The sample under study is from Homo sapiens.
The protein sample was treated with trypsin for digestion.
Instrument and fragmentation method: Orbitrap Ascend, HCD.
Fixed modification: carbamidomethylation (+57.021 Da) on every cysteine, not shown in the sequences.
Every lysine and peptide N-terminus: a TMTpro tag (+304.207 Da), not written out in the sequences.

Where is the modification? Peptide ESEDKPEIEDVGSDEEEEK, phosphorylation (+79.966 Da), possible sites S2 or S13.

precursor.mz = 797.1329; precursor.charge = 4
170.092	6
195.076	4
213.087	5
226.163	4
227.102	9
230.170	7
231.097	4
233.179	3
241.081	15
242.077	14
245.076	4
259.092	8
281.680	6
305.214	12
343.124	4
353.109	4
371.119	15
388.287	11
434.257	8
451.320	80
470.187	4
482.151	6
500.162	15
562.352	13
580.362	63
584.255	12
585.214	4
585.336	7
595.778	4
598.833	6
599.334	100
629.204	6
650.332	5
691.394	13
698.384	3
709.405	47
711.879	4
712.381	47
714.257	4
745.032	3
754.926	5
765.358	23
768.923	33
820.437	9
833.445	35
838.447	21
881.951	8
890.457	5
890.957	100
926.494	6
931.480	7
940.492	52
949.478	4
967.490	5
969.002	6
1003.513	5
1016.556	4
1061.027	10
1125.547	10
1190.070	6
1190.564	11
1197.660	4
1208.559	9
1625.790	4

Result: site S13, ESEDKPEIEDVGS[+79.9663]DEEEEK. For b5²⁺ at 599.334, b10²⁺ at 890.957 and b11²⁺ at 940.492, S13 gives a match and placement on S2 gives none.

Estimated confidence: very high, 99%
Ions assigned: 226.163 [y1²⁺]; 227.102 [int PE]; 231.097 [int EE-CO]; 241.081 [int EE-H2O]; 245.076 [int ED]; 259.092 [int EE]; 281.680 [y2-H2O²⁺]; 305.214 [whole tag]; 434.257 [b1]; 451.320 [y1]; 562.352 [y2-H2O]; 580.362 [y2]; 584.255 [int PEIED]; 599.334 [b5²⁺]; 650.332 [b3]; 691.394 [y3-H2O]; 709.405 [y3]; 712.381 [b7²⁺]; 765.358 [b4]; 768.923 [b8²⁺]; 820.437 [y4-H2O]; 833.445 [b9²⁺]; 838.447 [y4]; 881.951 [b10-H2O²⁺]; 890.957 [b10²⁺]; 931.480 [b11-H2O²⁺]; 940.492 [b11²⁺]; 949.478 [y5-H2O]; 967.490 [y5]; 969.002 [b12²⁺]; 1003.513 [b13-H3PO4²⁺]; 1061.027 [b14-H3PO4²⁺]; 1125.547 [b15-H3PO4²⁺]; 1190.070 [b16-H3PO4²⁺]; 1190.564 [b16-H3PO4²⁺+i]; 1197.660 [b5]; 1208.559 [y8-H3PO4]